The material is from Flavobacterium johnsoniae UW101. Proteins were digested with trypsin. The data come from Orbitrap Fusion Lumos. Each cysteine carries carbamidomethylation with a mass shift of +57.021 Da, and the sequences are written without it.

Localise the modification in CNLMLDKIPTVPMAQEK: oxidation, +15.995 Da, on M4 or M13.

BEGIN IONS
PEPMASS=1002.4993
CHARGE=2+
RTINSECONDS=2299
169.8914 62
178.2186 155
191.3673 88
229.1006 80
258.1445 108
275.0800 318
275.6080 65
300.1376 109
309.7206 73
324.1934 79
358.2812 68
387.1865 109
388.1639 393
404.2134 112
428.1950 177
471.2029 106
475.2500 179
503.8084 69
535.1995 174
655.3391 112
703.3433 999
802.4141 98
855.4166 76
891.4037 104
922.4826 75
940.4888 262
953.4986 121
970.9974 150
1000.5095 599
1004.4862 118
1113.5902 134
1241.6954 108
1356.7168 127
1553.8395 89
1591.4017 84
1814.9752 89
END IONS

M4 is the modified position, so the peptide reads CNLM[+15.9949]LDKIPTVPMAQEK. The fragment evidence, b4 at 535.1995, y6 at 703.3433 and y9 at 1000.5095, agrees with M4 but not with M13.

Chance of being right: 99%
Ion assignments:
229.10  int(PM)
258.14  y2-H2O
275.08  b2
300.14  int(PMA)
387.19  y3-NH3
388.16  b3
404.21  y3
428.20  int(PMAQ)
471.20  b4-CH4SO
475.25  y4
535.20  b4
703.34  y6
802.41  y7
891.40  b7
922.48  y16 2+
940.49  b8-CH4SO
1000.51  y9
1004.49  b8
1113.59  y10
1241.70  y11
1356.72  y12